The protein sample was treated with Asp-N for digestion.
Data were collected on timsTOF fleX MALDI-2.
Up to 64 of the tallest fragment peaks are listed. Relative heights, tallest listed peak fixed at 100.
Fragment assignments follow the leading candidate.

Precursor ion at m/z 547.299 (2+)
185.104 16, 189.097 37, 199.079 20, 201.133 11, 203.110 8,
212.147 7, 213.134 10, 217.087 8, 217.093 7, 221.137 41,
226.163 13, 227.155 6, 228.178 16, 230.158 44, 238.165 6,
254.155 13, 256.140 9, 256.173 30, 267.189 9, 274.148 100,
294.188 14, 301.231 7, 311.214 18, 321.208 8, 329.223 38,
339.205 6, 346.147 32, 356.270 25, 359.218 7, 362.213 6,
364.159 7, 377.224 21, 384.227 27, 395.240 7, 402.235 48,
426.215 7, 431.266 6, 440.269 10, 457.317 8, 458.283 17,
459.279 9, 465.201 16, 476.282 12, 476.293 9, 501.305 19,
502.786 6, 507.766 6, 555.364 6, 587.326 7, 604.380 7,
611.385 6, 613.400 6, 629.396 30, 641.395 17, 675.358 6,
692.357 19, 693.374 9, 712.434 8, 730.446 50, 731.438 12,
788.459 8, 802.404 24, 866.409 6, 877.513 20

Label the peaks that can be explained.
402.235	y_4
501.305	y_5
629.396	y_6
730.446	y_7
877.513	y_8
465.201	b_4
692.357	b_6
384.227	y_4-H2O
611.385	y_6-H2O
712.434	y_7-H2O
457.317	int TKVK

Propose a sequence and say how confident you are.
DTFTKVKPSA 98%

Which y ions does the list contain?
y4, y5, y6, y7 and y8.